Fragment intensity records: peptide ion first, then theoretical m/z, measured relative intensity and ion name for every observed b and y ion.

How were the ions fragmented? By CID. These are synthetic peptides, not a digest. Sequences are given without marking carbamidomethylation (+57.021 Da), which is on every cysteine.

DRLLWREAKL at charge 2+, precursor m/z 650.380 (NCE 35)
BEGIN PEAKS
    [272.135,2] b2+
    [420.746,2] b6++
    [485.267,6] b7++
    [498.303,2] b4+
    [520.785,4] b8++
    [584.833,43] b9++
    [592.867,100] y9++
    [616.378,2] y5+
    [684.383,2] b5+
    [802.457,3] y6+
    [915.541,3] y7+
    [1028.625,6] y8+
END PEAKS

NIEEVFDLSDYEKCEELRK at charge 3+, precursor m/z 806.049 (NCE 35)
BEGIN PEAKS
    [357.177,2] b3+
    [486.219,3] b4+
    [585.288,2] b5+
    [627.811,2] y9++
    [685.324,1] y10++
    [728.840,3] y11++
    [785.383,5] y12++
    [791.867,1] b13++
    [842.896,7] y13++
    [916.430,31] y14++
    [965.964,18] y15++
    [1030.486,27] y16++
    [1095.007,100] y17++
END PEAKS

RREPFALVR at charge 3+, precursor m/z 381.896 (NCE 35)
BEGIN PEAKS
    [157.108,32] b2++
    [175.119,35] y1+
    [194.139,4] y3++
    [221.630,100] b3++
    [229.658,3] y4++
    [270.156,1] b4++
    [274.187,19] y2+
    [313.210,9] b2+
    [343.690,12] b5++
    [351.719,14] y6++
    [387.271,25] y3+
    [435.751,84] b7++
    [442.252,1] b3+
    [458.309,71] y4+
    [485.285,78] b8++
    [494.290,26] y8++
    [605.377,11] y5+
    [702.430,85] y6+
    [831.472,5] y7+
    [870.494,2] b7+
END PEAKS

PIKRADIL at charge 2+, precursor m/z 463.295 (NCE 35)
BEGIN PEAKS
    [211.144,9] b2+
    [245.186,7] y2+
    [339.239,2] b3+
    [341.206,30] b6++
    [358.227,2] y6++
    [397.748,100] b7++
    [414.769,7] y7++
    [431.250,2] y4+
    [495.340,2] b4+
    [566.377,2] b5+
    [587.351,8] y5+
    [681.404,17] b6+
    [715.446,40] y6+
    [794.488,7] b7+
    [828.530,6] y7+
END PEAKS

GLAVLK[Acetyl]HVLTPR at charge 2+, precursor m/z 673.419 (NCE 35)
BEGIN PEAKS
    [242.150,14] b3+
    [272.172,30] y2+
    [312.708,8] b6++
    [341.218,15] b4+
    [361.719,4] y6++
    [373.219,65] y3+
    [381.237,2] b7++
    [430.771,2] b8++
    [446.772,11] y7++
    [454.302,12] b5+
    [486.303,43] y4+
    [487.313,5] b9++
    [503.314,17] y8++
    [537.837,4] b10++
    [552.848,35] y9++
    [585.372,36] y5+
    [586.364,9] b11++
    [588.367,36] y10++
    [624.408,21] b6+
    [644.909,7] y11++
    [722.431,95] y6+
    [761.467,28] b7+
    [860.535,49] b8+
    [892.536,67] y7+
    [973.619,100] b9+
    [1005.620,54] y8+
    [1074.667,43] b10+
    [1104.689,10] y9+
    [1171.720,3] b11+
    [1175.726,4] y10+
END PEAKS

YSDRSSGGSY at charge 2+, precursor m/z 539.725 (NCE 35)
BEGIN PEAKS
    [182.081,18] y1+
    [251.103,34] b2+
    [269.113,12] y2+
    [326.135,2] y3+
    [348.651,2] b6++
    [366.130,2] b3+
    [383.156,6] y4+
    [405.672,5] b8++
    [414.678,4] y8++
    [449.188,28] b9++
    [458.194,18] y9++
    [470.188,5] y5+
    [522.231,76] b4+
    [557.220,2] y6+
    [609.263,3] b5+
    [696.295,6] b6+
    [713.321,6] y7+
    [753.316,8] b7+
    [810.338,25] b8+
    [828.348,100] y8+
    [897.370,38] b9+
    [915.380,35] y9+
END PEAKS